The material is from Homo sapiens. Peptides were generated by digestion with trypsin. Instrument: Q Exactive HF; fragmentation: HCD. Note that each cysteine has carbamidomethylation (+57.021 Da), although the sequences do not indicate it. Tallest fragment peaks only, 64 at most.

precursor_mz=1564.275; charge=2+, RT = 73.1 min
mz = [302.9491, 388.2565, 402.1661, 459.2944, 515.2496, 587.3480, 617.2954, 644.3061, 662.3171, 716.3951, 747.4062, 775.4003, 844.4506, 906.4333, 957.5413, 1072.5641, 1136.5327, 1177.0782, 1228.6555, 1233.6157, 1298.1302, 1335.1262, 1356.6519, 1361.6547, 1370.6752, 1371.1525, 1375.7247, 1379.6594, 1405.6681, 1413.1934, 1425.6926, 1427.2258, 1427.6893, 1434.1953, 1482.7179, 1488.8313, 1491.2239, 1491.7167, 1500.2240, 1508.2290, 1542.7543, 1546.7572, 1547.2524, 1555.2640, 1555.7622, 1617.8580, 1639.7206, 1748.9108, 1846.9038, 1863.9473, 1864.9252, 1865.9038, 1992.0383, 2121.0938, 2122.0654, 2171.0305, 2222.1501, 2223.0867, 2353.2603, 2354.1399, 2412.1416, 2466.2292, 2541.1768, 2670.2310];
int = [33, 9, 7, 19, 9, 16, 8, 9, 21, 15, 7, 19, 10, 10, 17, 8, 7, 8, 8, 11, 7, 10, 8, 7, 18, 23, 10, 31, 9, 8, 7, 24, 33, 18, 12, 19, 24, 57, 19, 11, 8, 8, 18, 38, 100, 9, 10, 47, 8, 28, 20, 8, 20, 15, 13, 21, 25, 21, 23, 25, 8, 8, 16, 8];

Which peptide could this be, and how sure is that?
LFGSQEIMTEKDMELFRDIQEQALQK
ID confidence: 99%

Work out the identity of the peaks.
y3 (388.26), y4 (459.29), y5 (587.35), y6 (716.40), y7 (844.45), y8 (957.54), y9 (1072.56), y10 (1228.66), y11 (1375.72), y12 (1488.83), y13 (1617.86), y14 (1748.91), y15 (1863.95), y16 (1992.04), y17 (2121.09), y18 (2222.15), y19^2+ (1177.08), y20 (2466.23), y20^2+ (1233.62), y21^2+ (1298.13), y23^2+ (1405.67), y24^2+ (1434.20), b6 (662.32), b7 (775.40), b8 (906.43), b10 (1136.53), b12 (1379.66), b14 (1639.72), b18 (2171.03), b20 (2412.14), b21 (2541.18), b22^2+ (1335.13), b23^2+ (1370.68), b25^2+ (1491.22), y15-17 (1846.90), y24-17^2+ (1425.69), b6-18 (644.31), b12-18 (1361.65), b25-17^2+ (1482.72), a7 (747.41), precursor-18^2+ (1555.26), precursor-17^2+ (1555.76), b25^2+ M+1 (1491.72)

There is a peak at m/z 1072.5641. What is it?
The peak at m/z 1072.5641 comes from y9, that is, the last 9 residues (DIQEQALQK), charge 1+.

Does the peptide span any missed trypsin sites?
No cut occurred after K11 and R17, so the count is 2.

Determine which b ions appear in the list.
b6, b7, b8, b10, b12, b14, b18, b20, b21, b22, b23 and b25.

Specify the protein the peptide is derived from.
Histone acetyltransferase KAT6A (KAT6A, Q92794), residues 470 to 495.